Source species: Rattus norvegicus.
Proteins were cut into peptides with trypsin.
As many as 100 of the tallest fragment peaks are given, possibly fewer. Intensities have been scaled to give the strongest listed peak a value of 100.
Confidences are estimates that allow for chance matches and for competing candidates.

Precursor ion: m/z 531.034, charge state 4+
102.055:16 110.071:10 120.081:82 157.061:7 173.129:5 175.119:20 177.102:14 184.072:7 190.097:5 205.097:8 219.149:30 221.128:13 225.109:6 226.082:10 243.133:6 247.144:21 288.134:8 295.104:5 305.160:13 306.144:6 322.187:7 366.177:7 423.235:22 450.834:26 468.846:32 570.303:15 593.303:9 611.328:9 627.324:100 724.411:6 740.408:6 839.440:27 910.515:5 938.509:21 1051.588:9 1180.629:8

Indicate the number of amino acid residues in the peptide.
The peptide has 18 residues.

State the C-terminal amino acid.
That is arginine (R).

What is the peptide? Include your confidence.
VFVQHIDVLENSLGFTFR
Assignment confidence: 0.99

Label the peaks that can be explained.
102.055 is Imm-E, 110.071 is Imm-H, 120.081 is Imm-F, 175.119 is y1, 177.102 is internal GF-CO, 205.097 is internal GF, 219.149 is a2, 243.133 is internal LE, 247.144 is b2, 288.134 is internal GFT-H2O, 305.160 is y2-NH3, 306.144 is internal GFT, 322.187 is y2, 366.177 is internal HID, 423.235 is y3, 570.303 is y4, 611.328 is b5, 627.324 is y5, 724.411 is b6, 740.408 is y6, 839.440 is b7, 910.515 is a8, 938.509 is b8, 1051.588 is b9, 1180.629 is b10

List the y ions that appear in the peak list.
y1, y2, y3, y4, y5 and y6.

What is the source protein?
Alpha-2u globulin (Obp3, Q63213), residues 59 to 76.

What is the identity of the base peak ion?
m/z 627.324 is identified as y5, representing the last 5 residues (GFTFR), charge 1+.

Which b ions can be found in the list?
b2, b5, b6, b7, b8, b9 and b10.